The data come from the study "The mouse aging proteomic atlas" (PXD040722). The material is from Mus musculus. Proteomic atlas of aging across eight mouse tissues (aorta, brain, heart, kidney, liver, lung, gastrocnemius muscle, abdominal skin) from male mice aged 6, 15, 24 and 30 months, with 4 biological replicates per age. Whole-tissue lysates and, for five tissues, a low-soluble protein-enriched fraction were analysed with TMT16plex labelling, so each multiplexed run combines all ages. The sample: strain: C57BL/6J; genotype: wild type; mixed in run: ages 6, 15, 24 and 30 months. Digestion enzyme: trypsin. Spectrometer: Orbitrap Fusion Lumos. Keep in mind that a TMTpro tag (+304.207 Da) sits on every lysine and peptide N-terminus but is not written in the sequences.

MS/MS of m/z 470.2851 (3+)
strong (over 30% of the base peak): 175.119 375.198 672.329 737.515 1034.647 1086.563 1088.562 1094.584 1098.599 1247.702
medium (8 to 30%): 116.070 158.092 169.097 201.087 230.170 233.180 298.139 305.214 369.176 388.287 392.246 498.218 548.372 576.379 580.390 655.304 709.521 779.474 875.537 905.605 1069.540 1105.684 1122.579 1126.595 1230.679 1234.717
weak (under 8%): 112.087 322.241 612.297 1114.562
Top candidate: KPAEAER
Reliability: near certain, 98%
Modified residues: only the fixed ones | Calculated monoisotopic mass: 1407.8331 Da | Precursor mass error: +0.3 ppm | Explained intensity: 45% | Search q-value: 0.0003 | Protein match: Flotillin-1 (Flot1, O08917) | Position in protein: 285-291 | Species: Mus musculus | Order not fixed by the main ion series: P2-A3
What each peak is:
175.119  y1
375.198  y3
672.329  y6
737.515  b1
905.605  b3
1034.647  b4
1105.684  b5
1234.717  b6
158.092  y1-17
655.304  y6-17
709.521  a1
298.139  internal PAE
369.176  internal PAEA
498.218  internal PAEAE
112.087  imm(R-17)
305.214  intact tag